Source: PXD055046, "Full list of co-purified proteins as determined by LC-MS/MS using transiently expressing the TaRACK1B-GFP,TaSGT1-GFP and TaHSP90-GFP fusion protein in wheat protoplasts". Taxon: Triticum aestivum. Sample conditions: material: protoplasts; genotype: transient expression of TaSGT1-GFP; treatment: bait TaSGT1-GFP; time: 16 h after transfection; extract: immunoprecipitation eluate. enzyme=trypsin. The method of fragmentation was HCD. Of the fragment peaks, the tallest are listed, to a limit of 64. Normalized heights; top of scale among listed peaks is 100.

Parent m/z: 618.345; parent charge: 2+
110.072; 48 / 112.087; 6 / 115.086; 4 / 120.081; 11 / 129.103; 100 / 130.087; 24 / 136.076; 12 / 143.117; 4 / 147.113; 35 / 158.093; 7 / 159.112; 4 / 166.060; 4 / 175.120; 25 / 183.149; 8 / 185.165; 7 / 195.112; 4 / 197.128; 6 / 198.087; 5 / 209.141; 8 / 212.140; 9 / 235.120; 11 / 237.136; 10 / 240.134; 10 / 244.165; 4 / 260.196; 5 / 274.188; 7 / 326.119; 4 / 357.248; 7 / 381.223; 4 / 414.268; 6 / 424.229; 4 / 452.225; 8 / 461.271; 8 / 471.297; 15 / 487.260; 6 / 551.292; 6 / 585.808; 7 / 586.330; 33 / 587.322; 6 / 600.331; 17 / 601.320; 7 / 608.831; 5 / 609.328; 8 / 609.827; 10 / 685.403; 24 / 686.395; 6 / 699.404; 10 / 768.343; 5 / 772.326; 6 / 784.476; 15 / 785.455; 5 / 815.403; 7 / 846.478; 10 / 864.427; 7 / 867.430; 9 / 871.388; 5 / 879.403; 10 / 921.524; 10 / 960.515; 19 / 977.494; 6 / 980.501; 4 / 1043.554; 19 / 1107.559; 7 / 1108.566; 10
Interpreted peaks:
imm H 110.072
imm R-NH3 112.087
y1-NH3 158.093
y1 175.120
b3-H2O 198.087
a5 424.229
b5 452.225
y9^2 461.271
y5 487.260
b6 551.292
y6 586.330
precursor-NH3^2 609.827
y7 685.403
y8 784.476
y9 921.524
b12-H2O 1043.554
Hits:
1. ASGVHVVVGTPGR (prob. 0.99)
Modifications: none
Formula: C53H90N18O16
Theoretical neutral mass: 1234.6782 Da
Backbone bonds with an ion: 6 of 12
Peptide ends: one end was not made by the enzyme
Order not fixed by the main ion series: A1-V4, G9-G12